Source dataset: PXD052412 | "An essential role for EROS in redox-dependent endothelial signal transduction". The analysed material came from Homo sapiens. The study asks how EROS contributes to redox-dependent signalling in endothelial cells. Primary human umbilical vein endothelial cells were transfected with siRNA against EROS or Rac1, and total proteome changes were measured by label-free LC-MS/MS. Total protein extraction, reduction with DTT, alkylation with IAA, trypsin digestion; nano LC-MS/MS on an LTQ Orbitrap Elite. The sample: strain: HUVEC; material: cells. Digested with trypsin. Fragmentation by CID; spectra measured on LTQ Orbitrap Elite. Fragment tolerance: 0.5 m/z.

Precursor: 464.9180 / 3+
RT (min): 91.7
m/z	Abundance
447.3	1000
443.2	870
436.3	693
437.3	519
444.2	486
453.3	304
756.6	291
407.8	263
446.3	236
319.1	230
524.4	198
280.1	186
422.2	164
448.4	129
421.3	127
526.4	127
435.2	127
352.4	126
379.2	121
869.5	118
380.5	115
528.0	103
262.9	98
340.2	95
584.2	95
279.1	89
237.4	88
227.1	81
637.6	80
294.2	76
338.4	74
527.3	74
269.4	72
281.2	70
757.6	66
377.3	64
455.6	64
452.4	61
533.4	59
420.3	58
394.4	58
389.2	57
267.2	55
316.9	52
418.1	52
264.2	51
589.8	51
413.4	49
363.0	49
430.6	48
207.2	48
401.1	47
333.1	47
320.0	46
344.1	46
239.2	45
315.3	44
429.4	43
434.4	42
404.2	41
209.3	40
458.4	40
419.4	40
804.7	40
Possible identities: {"APDEETLIALLAH": 0.80}
What each peak is: 453.3 (y4), 756.6 (b7), 319.1 (y6++), 524.4 (y5), 435.2 (b8++ or y4-H2O), 869.5 (b8), 262.9 (y5++), 340.2 (y3), 584.2 (b11++), 227.1 (y2), 637.6 (y6), 757.6 (b7 iso1)